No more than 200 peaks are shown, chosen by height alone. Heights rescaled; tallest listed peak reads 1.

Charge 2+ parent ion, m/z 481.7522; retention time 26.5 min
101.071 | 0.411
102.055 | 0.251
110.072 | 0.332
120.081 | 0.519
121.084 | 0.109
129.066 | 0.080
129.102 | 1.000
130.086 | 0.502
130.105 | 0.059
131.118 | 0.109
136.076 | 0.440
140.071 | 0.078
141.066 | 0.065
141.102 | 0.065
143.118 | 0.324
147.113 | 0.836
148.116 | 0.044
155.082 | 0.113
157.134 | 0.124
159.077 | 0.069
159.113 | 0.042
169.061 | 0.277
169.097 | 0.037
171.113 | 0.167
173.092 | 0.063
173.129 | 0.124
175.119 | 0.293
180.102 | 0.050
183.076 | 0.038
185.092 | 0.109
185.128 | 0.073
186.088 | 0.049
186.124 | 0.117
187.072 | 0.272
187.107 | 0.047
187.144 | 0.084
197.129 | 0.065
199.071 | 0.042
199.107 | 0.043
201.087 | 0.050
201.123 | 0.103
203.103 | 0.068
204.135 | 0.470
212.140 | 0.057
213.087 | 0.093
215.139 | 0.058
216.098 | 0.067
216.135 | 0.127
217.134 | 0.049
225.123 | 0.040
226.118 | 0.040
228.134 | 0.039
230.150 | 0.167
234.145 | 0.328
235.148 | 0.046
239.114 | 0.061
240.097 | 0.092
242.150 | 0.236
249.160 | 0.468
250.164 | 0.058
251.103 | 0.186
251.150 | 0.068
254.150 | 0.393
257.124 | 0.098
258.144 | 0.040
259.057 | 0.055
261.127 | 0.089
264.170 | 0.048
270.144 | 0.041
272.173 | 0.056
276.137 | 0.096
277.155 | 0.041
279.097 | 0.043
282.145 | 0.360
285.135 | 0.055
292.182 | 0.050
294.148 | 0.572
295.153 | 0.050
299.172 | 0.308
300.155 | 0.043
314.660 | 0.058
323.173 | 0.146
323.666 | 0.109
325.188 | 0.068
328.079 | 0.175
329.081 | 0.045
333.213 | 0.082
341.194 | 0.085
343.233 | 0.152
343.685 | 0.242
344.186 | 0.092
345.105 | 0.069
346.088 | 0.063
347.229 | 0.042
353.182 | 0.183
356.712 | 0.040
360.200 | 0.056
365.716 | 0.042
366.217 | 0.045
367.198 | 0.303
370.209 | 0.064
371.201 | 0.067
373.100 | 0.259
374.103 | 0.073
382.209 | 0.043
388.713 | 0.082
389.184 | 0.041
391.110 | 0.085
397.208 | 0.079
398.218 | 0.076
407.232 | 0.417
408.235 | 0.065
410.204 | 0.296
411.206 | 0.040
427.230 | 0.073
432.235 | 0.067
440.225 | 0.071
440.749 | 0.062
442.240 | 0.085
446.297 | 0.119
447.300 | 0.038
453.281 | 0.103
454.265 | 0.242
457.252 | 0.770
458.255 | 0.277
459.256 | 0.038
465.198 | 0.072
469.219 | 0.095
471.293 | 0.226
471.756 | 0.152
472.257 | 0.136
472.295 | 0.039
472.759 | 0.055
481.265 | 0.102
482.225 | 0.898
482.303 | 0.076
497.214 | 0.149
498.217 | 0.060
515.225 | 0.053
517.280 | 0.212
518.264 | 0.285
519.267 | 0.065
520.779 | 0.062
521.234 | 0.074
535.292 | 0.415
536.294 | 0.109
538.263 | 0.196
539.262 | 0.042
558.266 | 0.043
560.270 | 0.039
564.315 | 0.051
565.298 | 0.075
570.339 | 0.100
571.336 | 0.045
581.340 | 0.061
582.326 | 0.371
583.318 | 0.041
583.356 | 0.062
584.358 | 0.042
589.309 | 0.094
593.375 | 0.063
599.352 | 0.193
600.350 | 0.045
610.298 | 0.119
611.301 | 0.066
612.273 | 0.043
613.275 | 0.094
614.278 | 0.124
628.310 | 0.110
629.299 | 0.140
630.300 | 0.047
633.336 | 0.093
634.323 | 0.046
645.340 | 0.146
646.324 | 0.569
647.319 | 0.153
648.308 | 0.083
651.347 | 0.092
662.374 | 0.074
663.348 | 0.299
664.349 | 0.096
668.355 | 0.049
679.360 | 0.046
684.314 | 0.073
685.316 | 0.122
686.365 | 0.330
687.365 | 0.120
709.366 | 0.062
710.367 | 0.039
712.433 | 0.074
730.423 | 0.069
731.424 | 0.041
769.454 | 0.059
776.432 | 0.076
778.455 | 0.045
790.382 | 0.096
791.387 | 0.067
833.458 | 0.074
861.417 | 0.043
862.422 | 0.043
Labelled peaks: imm Q (101.071), a1 (102.055), y1-18 (129.102), y1-17 (130.086), y1-18 M+1 (130.105), y1 (147.113), y1 M+1 (148.116), a2 (159.077), b2-18 (169.061), b2 (187.072), y2-64 (230.150), y2-18 (276.137), b3-18 (282.145), y2 (294.148), y2 M+1 (295.153), GLQ internal (299.172), b3 (300.155), y5-17^2 (323.666), y3-64 (343.233), LQQ internal (370.209), QLM(ox) internal (389.184), y3 (407.232), y3 M+1 (408.235), b4-18 (410.204), b4-18 M+1 (411.206), GLQQ internal (427.230), y4-64 (471.293), y4-64 M+1 (472.295), y4-18 (517.280), y4-17 (518.264), y4-17 M+1 (519.267), y4 (535.292), y4 M+1 (536.294), b5-18 (538.263), b5-18 M+1 (539.262), y5-64 (599.352), y5-64 M+1 (600.350), y5-17 (646.324), b6-18 (651.347), y5 (663.348), y5 M+1 (664.349), y6-64 (712.433), y7-64 (769.454), y6 (776.432), y7 (833.458)
Sequences that fit:
1. EGLQQLM(ox)K - secure, 99%
Modified residues: oxidation on M7
Calculated monoisotopic mass: 961.4903 Da
Cleavages seen: 7 of 7
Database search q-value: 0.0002
Protein match: Protein Niban 1 (Niban1, Q3UW53)
Location: 390-397
Protein's organism: Mus musculus
Order not fixed by the main ion series: none

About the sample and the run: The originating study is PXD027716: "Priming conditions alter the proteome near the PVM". Taxonomy: Mus musculus. Sample conditions: strain: T. gondii ME49 expressing GFP and luciferase; material: bone marrow-derived dendritic cells; treatment: Toxoplasma gondii infection; time: 2 h post-infection. Proteins were proteolysed with trypsin. MS/MS on Q Exactive HF, fragmentation by HCD.